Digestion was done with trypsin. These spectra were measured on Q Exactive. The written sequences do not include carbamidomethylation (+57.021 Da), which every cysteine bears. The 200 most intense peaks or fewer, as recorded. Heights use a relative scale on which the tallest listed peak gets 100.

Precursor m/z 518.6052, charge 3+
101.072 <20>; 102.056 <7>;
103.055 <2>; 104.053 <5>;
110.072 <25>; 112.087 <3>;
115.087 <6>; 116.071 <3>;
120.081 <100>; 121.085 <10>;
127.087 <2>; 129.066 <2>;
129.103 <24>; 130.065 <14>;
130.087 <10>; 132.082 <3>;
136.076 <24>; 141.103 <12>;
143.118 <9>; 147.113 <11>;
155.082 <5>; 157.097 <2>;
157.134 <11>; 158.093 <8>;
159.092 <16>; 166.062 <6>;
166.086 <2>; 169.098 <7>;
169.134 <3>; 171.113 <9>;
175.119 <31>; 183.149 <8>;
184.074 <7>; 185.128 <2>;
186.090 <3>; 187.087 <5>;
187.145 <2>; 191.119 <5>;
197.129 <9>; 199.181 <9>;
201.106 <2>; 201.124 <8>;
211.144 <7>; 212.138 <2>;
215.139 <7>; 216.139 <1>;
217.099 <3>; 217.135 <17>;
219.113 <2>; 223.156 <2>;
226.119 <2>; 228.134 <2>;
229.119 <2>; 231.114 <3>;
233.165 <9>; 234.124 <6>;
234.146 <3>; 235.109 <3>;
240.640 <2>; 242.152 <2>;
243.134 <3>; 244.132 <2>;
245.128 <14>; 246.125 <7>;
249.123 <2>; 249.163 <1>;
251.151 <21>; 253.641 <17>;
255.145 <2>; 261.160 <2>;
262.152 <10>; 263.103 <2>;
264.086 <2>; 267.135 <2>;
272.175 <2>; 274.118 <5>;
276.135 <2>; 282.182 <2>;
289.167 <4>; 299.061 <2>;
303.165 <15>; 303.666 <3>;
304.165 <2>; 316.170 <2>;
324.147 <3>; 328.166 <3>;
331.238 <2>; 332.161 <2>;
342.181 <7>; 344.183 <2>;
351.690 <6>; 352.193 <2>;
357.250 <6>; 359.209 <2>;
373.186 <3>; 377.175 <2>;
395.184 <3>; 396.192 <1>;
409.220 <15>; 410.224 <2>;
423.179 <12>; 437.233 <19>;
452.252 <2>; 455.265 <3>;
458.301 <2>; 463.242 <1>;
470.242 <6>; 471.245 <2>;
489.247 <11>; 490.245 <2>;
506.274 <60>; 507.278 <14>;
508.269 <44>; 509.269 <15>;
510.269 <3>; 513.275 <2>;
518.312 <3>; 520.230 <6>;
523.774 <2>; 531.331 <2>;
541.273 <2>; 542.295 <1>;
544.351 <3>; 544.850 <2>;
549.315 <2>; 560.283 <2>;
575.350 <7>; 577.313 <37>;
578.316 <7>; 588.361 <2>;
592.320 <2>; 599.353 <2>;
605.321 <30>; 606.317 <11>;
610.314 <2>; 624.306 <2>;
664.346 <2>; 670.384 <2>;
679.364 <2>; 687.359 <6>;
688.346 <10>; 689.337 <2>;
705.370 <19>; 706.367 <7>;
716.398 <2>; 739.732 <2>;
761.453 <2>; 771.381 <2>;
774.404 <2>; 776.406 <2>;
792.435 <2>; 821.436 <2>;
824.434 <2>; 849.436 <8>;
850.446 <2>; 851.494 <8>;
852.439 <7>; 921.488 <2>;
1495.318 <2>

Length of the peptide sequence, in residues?
Length: 13 residues.

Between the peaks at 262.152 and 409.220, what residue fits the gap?
The difference is 147.068, which corresponds to phenylalanine (F), residue mass 147.068.

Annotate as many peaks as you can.
175.12	y1+ +R
262.15	y2+ +S
409.22	y3+ +F
506.27	y4+ +P
253.64	y4++
577.31	y5+ +A
705.37	y6+ +Q
852.44	y7+ +F
523.77	y9++ +PP
251.15	b2+ +IH
437.23	b3+ +W
508.27	b4+ +A
605.32	b5+ +P
303.17	b5++
351.69	b6++ +P
849.44	b7+ +F
158.09	y1-NH3+
245.13	y2-NH3+
560.28	y5-NH3+
687.36	y6-H2O+
688.35	y6-NH3+
344.18	y6-H2O++
223.16	a2+
141.10	int(AP-CO)
169.10	int(AP)
217.10	int(FS-H2O)
235.11	int(FS)
276.14	int(FQ)
324.15	int(HW)
332.16	int(PFS)
342.18	int(PPF)
373.19	int(PFQ)
395.18	int(HWA)
470.24	int(PPFQ)
101.07	Imm-Q
110.07	Imm-H
112.09	Imm-R-NH3
120.08	Imm-F
159.09	Imm-W
121.09	Imm-F iso1
303.67	b5++ iso1
304.17	b5++ iso2
352.19	b6++ iso1
410.22	y3+ iso1
471.25	int(PPFQ) iso1
507.28	y4+ iso1
509.27	b4+ iso1
510.27	b4+ iso2
578.32	y5+ iso1
706.37	y6+ iso1
850.45	b7+ iso1

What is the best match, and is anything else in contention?
IHWAPPFQAPFSR
Match probability: 0.99

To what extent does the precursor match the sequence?
The error is -0.1 ppm, given a calculated m/z of 518.6052.

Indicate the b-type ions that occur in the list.
b2, b3, b4, b5, b6 and b7.

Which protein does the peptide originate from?
Gamma-butyrobetaine dioxygenase (NCU12046, V5IKT0), residues 510 to 522.

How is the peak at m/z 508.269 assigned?
At m/z 508.269: b4+, corresponding to the first 4 residues (IHWA), charge 1+.